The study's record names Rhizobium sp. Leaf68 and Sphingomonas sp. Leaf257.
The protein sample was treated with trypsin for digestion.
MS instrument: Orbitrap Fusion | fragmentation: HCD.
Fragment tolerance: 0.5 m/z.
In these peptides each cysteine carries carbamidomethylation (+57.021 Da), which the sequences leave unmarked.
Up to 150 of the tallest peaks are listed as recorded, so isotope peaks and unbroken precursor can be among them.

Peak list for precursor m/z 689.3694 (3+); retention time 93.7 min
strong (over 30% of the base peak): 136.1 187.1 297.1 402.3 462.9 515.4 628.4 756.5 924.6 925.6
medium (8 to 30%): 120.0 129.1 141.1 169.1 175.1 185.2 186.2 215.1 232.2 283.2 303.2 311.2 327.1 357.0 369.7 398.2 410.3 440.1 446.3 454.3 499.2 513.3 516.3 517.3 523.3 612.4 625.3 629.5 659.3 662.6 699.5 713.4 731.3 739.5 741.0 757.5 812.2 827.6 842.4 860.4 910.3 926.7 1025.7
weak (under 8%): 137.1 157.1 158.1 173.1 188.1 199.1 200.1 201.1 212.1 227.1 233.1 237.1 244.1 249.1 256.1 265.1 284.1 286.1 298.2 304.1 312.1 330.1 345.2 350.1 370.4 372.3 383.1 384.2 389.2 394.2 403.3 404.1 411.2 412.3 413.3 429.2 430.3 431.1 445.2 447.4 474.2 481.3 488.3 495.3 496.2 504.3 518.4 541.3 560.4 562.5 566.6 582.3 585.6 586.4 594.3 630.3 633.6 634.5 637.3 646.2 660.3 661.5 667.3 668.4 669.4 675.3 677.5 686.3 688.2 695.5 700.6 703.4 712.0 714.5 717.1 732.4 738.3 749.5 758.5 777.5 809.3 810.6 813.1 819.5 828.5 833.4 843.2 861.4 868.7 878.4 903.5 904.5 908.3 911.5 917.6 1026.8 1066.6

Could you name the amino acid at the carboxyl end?
Arginine, symbol R.

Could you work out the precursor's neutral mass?
A neutral mass of 2065.086 Da follows from (m/z − 1.00728) × 3.

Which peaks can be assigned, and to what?
175.1: y1 +R, 232.2: y2 +G, 303.2: y3 +A, 402.3: y4 +V, 515.4: y5 +I, 628.4: y6 +I, 756.5: y7 +Q, 827.6: y8 +A, 924.6: y9 +P, 462.9: y9^2+, 1025.7: y10 +T, 513.3: y10^2+, 330.1: b3 +TID, 731.3: b8, 878.4: b9 +F, 739.5: y7-NH3, 541.3: b6-H2O, 713.4: b8-H2O, 860.4: b9-H2O, 187.1: a2, 215.1: b2 or y2-NH3, 120.0: imm F, 136.1: imm Y, 403.3: y4 isotope, 516.3: y5 isotope, 629.5: y6 isotope, 714.5: b8-H2O isotope, 757.5: y7 isotope, 828.5: y8 isotope, 861.4: b9-H2O isotope, 925.6: y9 isotope, 1026.8: y10 isotope

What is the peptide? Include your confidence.
#1 TIDGATATFYTPAQIIVAGR | 99%

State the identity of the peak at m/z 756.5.
You are looking at y7 at m/z 756.5, which corresponds to the last 7 residues (QIIVAGR), charge 1+.